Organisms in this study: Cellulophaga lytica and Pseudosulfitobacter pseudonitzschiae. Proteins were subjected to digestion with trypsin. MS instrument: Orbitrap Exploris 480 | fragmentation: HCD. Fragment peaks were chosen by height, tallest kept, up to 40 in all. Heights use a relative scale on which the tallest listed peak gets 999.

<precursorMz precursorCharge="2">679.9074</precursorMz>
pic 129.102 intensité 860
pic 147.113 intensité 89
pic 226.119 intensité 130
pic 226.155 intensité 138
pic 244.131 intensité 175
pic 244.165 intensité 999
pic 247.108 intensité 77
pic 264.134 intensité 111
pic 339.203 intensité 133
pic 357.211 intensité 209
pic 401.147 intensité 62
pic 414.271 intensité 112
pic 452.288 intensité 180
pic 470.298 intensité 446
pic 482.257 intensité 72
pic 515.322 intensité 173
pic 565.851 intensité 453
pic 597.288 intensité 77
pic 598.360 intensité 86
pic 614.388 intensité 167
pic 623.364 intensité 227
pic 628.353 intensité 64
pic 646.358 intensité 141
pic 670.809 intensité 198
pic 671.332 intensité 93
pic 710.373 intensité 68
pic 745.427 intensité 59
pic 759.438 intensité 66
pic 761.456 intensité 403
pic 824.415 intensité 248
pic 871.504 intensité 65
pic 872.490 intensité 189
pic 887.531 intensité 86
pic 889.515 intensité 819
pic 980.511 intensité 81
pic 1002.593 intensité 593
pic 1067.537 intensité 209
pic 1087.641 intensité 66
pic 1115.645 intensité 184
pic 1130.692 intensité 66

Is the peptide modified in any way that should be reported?
No modifications to list.

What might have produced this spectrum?
LDKIQFVTGLPK, probability 0.99

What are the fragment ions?
y2 (244.165), y1-H2O (129.102), y8 (889.515), y9 (1002.593), y10^2+ (565.851), b4 (470.298), y7 (761.456), y11^2+ (623.364), b3 (357.211), y8-NH3 (872.490), b10 (1115.645), b4-H2O (452.288), DK internal (244.131), y5 (515.322), y6 (614.388), y2-H2O (226.155), b3-H2O (339.203), y4 (414.271), y1 (147.113), b5 (598.360), y10 (1130.692), y8-H2O (871.504), b6 (745.427)
Likely also present: QYSGVNLDSFTK [z=2] - y5 (597.288), y6 (710.373), y7 (824.415), y9 (980.511), y10 (1067.537)